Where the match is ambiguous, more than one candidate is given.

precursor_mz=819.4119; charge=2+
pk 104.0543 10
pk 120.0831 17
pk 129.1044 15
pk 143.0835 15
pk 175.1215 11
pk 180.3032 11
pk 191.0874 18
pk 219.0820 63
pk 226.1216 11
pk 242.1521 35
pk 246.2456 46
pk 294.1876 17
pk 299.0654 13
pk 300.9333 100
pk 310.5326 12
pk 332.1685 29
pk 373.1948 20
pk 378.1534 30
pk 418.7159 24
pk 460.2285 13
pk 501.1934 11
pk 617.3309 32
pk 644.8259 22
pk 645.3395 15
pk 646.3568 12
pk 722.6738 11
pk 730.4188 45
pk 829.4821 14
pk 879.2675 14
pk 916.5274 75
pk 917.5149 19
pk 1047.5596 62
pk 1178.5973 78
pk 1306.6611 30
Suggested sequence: AM(ox)LQMMSVIAELER
Match probability: 90%
Formula: C68H120N18O22S3
Monoisotopic mass: 1636.7987 Da
Precursor error: +6.5 ppm
Bonds covered: 9 of 13
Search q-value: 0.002
Residues whose order the peaks leave open: A1-M2, A10-E13
Interpreted peaks: {"imm(M)": 104.0543, "y1": 175.1215, "a2": 191.0874, "b2": 219.0820, "LQ internal": 242.1521, "b3": 332.1685, "LQM internal": 373.1948, "b4": 460.2285, "y5": 617.3309, "y11-H2O^2+": 644.8259, "y6": 730.4188, "y7": 829.4821, "y8": 916.5274, "y9": 1047.5596, "y10": 1178.5973, "y11": 1306.6611}

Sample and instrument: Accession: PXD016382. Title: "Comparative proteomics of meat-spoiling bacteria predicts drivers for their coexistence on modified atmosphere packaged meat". The sample: material: bacterial cells; medium: meat simulation medium; time: exponential growth phase. The digesting enzyme was trypsin. The mass spectrometer used was Q Exactive HF-X, with HCD as the fragmentation method.